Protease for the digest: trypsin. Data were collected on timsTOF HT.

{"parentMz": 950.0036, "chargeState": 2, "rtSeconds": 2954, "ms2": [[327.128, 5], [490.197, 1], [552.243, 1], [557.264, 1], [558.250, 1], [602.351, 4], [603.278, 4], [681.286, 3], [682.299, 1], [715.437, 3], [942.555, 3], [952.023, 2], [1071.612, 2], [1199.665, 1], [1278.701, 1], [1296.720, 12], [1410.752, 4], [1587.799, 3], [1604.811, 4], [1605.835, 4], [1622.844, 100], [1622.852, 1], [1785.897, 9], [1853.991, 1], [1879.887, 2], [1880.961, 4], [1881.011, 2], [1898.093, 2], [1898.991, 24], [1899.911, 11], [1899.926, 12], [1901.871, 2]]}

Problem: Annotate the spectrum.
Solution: y5 (602.351), y6 (715.437), y8 (942.555), y9 (1071.612), y10 (1199.665), y11 (1296.720), y12 (1410.752), y14 (1622.844), y15 (1785.897), b5 (603.278), y11-H2O (1278.701), y14-H2O (1604.811), y14-NH3 (1605.835), precursor (1898.991), int(PDN) (327.128), int(YPDN) (490.197), int(PDNPQ) (552.243), int(PDNPQE) (681.286)

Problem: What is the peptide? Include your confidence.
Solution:
  IYPDNPQENLINEVIK 0.99

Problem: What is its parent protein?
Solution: Threonylcarbamoyl-AMP synthase (D1631_12035, A0A3M7TIX2), residues 7 to 22 (shared; other genes: 1).

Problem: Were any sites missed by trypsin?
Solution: No missed sites.